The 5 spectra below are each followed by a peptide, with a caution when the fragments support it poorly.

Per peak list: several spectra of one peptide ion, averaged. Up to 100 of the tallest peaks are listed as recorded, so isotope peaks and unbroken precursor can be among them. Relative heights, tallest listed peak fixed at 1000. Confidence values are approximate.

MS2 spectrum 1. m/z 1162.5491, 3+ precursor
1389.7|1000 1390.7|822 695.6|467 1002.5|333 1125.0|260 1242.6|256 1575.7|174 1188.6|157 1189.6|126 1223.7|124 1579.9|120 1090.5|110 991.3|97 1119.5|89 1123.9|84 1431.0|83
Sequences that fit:
- AEQYQPLTASVS[+79.9663]LQNSLDAPMEDC[+57.0215]VISILGR (0.35)
- AEQYQPLTASVSLQNS[+79.9663]LDAPMEDC[+57.0215]VISILGR (0.15)
- AEQYQPLTAS[+79.9663]VSLQNSLDAPMEDC[+57.0215]VISILGR (0.05)
- other (0.45)
Fragment assignments, assuming the first: y12 (1389.7), y12 isotope (1390.7), y12^2+ (695.6), b9 (1002.5), y22^2+ (1242.6), y14 (1575.7), b11 (1188.6), b11 isotope (1189.6)

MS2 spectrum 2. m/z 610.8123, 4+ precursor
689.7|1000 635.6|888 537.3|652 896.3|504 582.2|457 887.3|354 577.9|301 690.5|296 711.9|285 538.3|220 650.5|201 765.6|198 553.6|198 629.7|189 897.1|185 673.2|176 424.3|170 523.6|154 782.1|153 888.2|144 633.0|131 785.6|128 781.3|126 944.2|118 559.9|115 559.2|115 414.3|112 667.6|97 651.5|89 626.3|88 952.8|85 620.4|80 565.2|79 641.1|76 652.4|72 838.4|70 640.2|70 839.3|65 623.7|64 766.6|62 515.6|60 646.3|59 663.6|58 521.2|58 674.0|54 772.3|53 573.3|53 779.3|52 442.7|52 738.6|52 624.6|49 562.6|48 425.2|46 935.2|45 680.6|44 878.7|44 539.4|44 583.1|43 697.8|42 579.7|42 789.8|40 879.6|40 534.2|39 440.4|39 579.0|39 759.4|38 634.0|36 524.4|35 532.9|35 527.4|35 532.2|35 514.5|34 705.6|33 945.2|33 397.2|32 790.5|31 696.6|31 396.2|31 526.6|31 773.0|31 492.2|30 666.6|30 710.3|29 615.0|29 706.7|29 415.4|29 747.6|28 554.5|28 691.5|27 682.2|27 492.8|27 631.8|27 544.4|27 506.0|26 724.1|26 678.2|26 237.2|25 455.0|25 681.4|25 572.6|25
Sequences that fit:
- NVYKS[+79.9663]KDHLVIPSNDLINYK (0.55)
- NVY[+79.9663]KSKDHLVIPSNDLINYK (0.45)
Fragment assignments, assuming the first: b11^2+ (689.7), b16^3+ (635.6), y4 (537.3), b15^2+ (896.3), b15-H2O^2+ (887.3), y4 isotope (538.3), y5 (650.5), y6 or b19^3+ (765.6), b17^3+ (673.2), y3 (424.3), b10^2+ (633.0), b13^2+ (781.3), y5 isotope (651.5), b16^2+ (952.8), y3 isotope (425.2)

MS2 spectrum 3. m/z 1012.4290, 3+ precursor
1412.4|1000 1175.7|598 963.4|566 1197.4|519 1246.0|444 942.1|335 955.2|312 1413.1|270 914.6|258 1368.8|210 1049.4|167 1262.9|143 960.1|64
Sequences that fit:
- VISNMYDDFESNQTNIQHNVQT[+79.9663]DDK (0.60)
- VISNMYDDFESNQT[+79.9663]NIQHNVQTDDK (0.20)
- VISNMYDDFES[+79.9663]NQTNIQHNVQTDDK (0.10)
Fragment assignments, assuming the first: y23^2+ (1412.4), b20^2+ (1175.7), y20-H3PO4^2+ or b10-NH3 (1197.4), y20^2+ (1246.0), y23^3+ (942.1), y22^2+ (1368.8), y17^2+ (1049.4), y21-H3PO4^2+ (1262.9)

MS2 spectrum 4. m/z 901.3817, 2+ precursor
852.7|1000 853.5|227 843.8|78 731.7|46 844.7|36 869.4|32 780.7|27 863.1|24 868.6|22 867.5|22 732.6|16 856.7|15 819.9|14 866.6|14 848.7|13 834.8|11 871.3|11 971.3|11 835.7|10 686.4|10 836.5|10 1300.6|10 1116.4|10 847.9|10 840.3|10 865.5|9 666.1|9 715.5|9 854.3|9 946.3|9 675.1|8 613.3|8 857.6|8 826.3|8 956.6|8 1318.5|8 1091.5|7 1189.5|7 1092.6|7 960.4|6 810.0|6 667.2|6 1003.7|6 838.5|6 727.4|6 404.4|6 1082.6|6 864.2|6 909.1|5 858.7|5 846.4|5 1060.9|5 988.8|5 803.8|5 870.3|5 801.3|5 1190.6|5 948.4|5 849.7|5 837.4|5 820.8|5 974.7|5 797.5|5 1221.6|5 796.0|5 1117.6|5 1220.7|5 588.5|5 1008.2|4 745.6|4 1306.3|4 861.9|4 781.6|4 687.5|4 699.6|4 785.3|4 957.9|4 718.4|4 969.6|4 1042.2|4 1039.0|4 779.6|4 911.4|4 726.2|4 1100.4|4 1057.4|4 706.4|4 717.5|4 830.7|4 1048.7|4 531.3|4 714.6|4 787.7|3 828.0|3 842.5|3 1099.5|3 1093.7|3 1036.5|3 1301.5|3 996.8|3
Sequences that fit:
- IEIQENEMES[+79.9663]DKEK (0.90)
Order not fixed by the main ion series: I1-E2, I3-K14
Fragment assignments: precursor-H3PO4^2+ (852.7), y12-H3PO4^2+ (731.7), y12^2+ (780.7)

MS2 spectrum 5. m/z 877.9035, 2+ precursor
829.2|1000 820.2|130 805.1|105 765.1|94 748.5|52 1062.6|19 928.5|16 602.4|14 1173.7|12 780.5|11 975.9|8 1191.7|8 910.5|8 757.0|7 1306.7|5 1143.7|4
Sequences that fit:
- Q[-17.0265]RT[+79.9663]DESVKPIEFDK (0.65)
- Q[-17.0265]RTDES[+79.9663]VKPIEFDK (0.20)
Fragment assignments, assuming the first: precursor-H3PO4^2+ (829.2), b13^2+ (805.1), y6 (748.5), y10-H2O (1173.7)

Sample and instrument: Species sampled: Plasmodium falciparum. The experiment used CID for fragmentation. Fragment m/z values are accurate only to about 0.5.